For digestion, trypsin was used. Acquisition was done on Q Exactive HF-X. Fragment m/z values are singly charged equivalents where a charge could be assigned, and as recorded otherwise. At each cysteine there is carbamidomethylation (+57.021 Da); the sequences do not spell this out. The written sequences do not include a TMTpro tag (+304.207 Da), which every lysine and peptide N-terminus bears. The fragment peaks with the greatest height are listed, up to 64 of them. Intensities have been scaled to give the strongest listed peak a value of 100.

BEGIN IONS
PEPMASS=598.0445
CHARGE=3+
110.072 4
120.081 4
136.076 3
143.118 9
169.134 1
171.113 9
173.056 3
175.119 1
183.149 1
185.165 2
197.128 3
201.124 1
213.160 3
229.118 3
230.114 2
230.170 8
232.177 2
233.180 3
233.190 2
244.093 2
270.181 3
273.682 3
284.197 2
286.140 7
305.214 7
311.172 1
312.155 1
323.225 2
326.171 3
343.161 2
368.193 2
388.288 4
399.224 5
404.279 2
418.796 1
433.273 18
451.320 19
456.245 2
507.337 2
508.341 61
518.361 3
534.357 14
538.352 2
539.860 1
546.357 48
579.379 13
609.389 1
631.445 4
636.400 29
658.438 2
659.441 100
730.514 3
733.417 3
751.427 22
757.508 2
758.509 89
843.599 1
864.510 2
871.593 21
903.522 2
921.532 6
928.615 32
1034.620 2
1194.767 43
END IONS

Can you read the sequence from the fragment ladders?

Precursor at m/z 598.0445 and 3+, hence neutral mass 1791.112 Da.

Series: y; read from: C-terminus; start: water plus a proton (19.018):
y1 451.320: +432.302 = K(+304.21)
y2 508.341: +57.021 = G
y3 579.379: +71.038 = A
y4 636.400: +57.021 = G
y5 751.427: +115.027 = D
y6 864.510: +113.083 = L/I
y7 921.532: +57.022 = G
y8 1034.620: +113.088 = L/I
Gap from the last y ion to MH+: 757.50 = an unread stretch

b series from the N-terminal end, starting value H+ (1.007):
b1 433.273: +432.266 = Q with the terminal +304.21
b2 546.357: +113.084 = L/I
b3 659.441: +113.084 = L/I
b4 758.509: +99.068 = V
b5 871.593: +113.084 = L/I
b6 928.615: +57.022 = G

Answer: the peptide is QILVLGLDGAGK, with calculated mass 1791.112 Da. Caveat: nothing in these steps tells L from I.

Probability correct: 99%
Matched peaks:
internal-LG-CO	143.118
internal-LG	171.113
internal-DG	173.056
internal-LV-CO	185.165
internal-LD-CO	201.124
internal-LV	213.160
internal-LD	229.118
internal-DGA	244.093
internal-VLG	270.181
internal-LGL	284.197
internal-GLD	286.140
intact tag	305.214
internal-GLDG	343.161
internal-LGLD	399.224
b1	433.273
y1	451.320
y2	508.341
a2	518.361
b2	546.357
y3	579.379
a3	631.445
y4	636.400
b3	659.441
a4	730.514
y5-H2O	733.417
y5	751.427
b4	758.509
a5	843.599
y6	864.510
b5	871.593
y7-H2O	903.522
y7	921.532
b6	928.615
y8	1034.620